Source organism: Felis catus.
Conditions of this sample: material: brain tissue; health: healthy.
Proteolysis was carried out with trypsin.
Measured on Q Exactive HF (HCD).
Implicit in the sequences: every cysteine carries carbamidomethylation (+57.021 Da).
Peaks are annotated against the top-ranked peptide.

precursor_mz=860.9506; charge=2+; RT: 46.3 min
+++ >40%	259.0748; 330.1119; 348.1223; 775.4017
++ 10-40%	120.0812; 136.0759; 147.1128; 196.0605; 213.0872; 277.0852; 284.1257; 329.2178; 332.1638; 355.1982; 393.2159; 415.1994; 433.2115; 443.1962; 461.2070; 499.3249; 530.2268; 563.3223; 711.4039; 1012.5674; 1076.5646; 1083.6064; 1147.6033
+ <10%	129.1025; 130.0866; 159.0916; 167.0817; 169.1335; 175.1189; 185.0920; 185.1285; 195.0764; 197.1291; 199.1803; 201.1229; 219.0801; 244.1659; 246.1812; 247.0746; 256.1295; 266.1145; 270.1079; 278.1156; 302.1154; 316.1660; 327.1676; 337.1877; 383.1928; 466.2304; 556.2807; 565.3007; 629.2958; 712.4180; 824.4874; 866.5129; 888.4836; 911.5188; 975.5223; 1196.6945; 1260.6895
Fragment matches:
  147.11 y1+
  246.18 y2+
  393.22 y3+
  563.32 y5+
  775.40 y7+
  888.48 y8+
  975.52 y9+
  1076.56 y10+
  1147.60 y11+
  1260.69 y12+
  277.09 b2+
  348.12 b3+
  461.21 b4+
  129.10 y1-H2O+
  130.09 y1-NH3+
  329.22 y3-CH4SO+
  499.32 y5-CH4SO+
  711.40 y7-CH4SO+
  824.49 y8-CH4SO+
  911.52 y9-CH4SO+
  1012.57 y10-CH4SO+
  1083.61 y11-CH4SO+
  565.30 y11-H2O++
  1196.69 y12-CH4SO+
  213.09 b2-CH4SO+
  259.07 b2-H2O+
  284.13 b3-CH4SO+
  330.11 b3-H2O+
  443.20 b4-H2O+
  556.28 b5-H2O+
  433.21 a4+
  185.13 int(AL)
  201.12 int(SL)
  219.08 int(M(ox)A)
  270.11 int(PDG)
  332.16 int(M(ox)AL)
  383.19 int(LPDG)
  530.23 int(PDGIM(ox))
  629.30 int(PDGIM(ox)V)
Top hit: EM(ox)ALLATSLPDGIM(ox)VK
Estimated probability: 99%
Modifications: oxidation on M2 and oxidation on M14
Chemical formula: C74H129N17O25S2
Theoretical neutral mass: 1719.8787 Da
Bonds covered: 12 of 15
Species: Felis catus
Precursor neutral mass: 1719.887 Da
Residues whose order the peaks leave open: E1-M2, P10-D11, G12-I13